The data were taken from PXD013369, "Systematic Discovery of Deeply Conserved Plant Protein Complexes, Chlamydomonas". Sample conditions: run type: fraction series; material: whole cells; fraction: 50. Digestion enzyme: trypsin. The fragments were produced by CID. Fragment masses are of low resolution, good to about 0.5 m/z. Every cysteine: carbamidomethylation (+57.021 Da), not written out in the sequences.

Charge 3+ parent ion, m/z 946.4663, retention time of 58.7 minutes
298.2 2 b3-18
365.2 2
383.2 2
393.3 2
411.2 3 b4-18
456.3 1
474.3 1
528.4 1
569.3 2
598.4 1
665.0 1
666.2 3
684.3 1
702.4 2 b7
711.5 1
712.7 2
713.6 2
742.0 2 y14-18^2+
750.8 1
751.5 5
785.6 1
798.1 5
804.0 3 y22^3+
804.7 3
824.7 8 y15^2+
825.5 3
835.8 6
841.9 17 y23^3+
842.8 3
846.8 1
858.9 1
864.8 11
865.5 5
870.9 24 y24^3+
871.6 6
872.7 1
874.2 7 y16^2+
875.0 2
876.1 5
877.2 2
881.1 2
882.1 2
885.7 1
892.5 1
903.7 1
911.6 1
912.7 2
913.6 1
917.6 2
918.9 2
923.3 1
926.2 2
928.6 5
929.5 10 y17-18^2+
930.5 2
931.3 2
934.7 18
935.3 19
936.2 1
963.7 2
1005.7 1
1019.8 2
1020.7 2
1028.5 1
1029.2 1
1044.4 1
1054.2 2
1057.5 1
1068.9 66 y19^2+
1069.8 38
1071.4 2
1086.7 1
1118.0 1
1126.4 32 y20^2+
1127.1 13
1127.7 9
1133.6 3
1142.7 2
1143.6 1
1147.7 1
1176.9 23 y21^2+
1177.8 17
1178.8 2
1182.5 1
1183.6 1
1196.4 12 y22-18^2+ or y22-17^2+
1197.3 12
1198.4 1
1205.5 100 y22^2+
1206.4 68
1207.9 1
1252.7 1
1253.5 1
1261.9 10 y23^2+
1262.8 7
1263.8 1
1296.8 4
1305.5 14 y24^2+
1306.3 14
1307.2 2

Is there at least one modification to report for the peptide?
No reportable modification.

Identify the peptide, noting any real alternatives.
EVSIGTDPYEVFGDADWALMIGAKPR
Certainty: 0.99
Next best: nothing close

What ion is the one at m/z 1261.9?
The signal at m/z 1261.9 corresponds to y23^2+, namely the last 23 residues (IGTDPYEVFGDADWALMIGAKPR), charge 2+.

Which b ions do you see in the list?
b7.